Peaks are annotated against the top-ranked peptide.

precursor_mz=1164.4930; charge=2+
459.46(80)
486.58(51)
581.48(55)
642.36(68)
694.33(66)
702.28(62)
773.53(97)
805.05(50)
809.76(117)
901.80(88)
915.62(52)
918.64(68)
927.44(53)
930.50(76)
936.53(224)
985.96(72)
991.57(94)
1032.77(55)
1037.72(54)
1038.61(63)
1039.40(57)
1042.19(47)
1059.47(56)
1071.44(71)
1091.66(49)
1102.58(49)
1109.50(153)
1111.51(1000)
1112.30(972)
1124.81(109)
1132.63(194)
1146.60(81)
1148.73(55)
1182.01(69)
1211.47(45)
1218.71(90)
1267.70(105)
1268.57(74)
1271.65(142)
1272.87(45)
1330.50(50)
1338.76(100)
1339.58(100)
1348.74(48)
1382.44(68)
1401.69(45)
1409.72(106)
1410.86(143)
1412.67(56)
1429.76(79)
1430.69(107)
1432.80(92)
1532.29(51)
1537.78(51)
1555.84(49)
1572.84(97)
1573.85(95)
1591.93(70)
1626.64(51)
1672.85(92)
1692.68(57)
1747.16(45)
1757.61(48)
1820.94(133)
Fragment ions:
459.46  y5+
773.53  y9+
936.53  y10+
1037.72  y11+
1124.81  y12+
1271.65  y13+
1591.93  y15+
1692.68  y16+
1820.94  y17+
1555.84  b12+
1626.64  b13+
918.64  y10-H2O+
1537.78  b12-H2O+
Plausible peptides:
* YC(+57.02)AIQTC(+57.02)C(+57.02)FSTYAEGGGGLGR [99%]
Modifications: carbamidomethylation on C2, carbamidomethylation on C7 and carbamidomethylation on C8
Chemical formula: C97H146N28O33S3
Error: -2.4 ppm
Share of listed intensity explained: 17%
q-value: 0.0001
Protein match: Adenosylcobinamide-GDP ribazoletransferase (cobS, A0AAC9QW48)
Protein's organism: Eubacterium limosum
Order taken from the database: Y1-I4, E14-G16, G17-R21

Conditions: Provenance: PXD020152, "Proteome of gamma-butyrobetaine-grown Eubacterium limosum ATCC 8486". Species: Eubacterium limosum. Experimental condition: strain: ATCC 8486; genome: CP019962.1; material: cells; treatment: gamma-butyrobetaine as growth substrate; dose: 50 mM; medium: defined anaerobic low salt medium. Protease: trypsin. Instrument of acquisition: Orbitrap Fusion. Fragments were measured at unit resolution, so match them within 0.5 m/z.